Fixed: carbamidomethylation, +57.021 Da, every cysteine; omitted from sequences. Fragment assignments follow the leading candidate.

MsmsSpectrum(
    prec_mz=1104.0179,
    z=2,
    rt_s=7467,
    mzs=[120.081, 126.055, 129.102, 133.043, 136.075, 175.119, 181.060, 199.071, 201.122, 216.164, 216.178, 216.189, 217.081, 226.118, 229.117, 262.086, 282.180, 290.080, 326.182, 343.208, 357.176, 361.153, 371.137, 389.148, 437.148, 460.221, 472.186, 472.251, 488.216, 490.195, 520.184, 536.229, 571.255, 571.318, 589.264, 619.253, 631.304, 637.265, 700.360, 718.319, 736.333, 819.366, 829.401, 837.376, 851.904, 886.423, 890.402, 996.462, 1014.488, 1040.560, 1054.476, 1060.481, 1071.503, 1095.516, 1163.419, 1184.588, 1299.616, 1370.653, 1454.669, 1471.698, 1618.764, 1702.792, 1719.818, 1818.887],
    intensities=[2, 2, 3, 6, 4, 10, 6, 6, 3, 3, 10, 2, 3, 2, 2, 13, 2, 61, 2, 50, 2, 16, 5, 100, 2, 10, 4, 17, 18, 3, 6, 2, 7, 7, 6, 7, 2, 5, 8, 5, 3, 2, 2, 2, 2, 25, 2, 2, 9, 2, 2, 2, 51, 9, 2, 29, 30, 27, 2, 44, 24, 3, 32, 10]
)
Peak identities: 389.148 b(3)+ | 290.080 b(2)+ | 1071.503 y(10)+ | 343.208 y(3)+ | 1471.698 y(14)+ | 1719.818 y(16)+ | 1299.616 y(12)+ | 1184.588 y(11)+ | 1370.653 y(13)+ | 886.423 y(8)+ | 1618.764 y(15)+ | 488.216 b(4)+ | 472.251 y(4)+ | 361.153 a(3)+ | 262.086 a(2)+ | 175.119 y(1)+ | 1818.887 y(17)+ | 460.221 a(4)+ | 1014.488 y(9)+ | 700.360 y(6)+ | 571.318 y(5)+ | 571.255 b(5)-H2O+ | 589.264 b(5)+ | 133.043 a(1)+ | 718.319 b(6)-H2O+ | 371.137 b(3)-H2O+ | 1702.792 y(16)-NH3+ | 201.122 int. VT | 736.333 b(6)+ | 829.401 y(7)+ | 837.376 b(7)+ | 120.081 immonium F | 1454.669 y(14)-NH3+ | 229.117 int. EV | 890.402 b(8)-H2O+ | 819.366 b(7)-H2O+ | 1054.476 y(10)-NH3+ | 326.182 y(3)-NH3+ | 851.904 y(16)-NH3++ | 357.176 int. ADLG
Suggested sequence: CEVVTFTADLGQGEEVEPAR (confidence 55%); alternatively CEVVTFTADIGQGEEVEPAR (confidence 45%)
These differ only by I and L, which have the same mass.
Observed mass: 2206.021 Da

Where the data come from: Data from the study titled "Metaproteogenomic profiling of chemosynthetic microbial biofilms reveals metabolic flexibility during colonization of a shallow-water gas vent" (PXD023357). The sample: organism: microbial mat metagenome (Epsilon- and Gammaproteobacteria); material: filamentous microbial biofilm; setting: shallow-water marine gas vent, about 3 m depth; extract: total protein, Laemmli buffer and urea, in-gel trypsin digest; method: label-free nanoLC-MS/MS, C18, Q Exactive HF, data-dependent acquisition. The digesting enzyme was trypsin.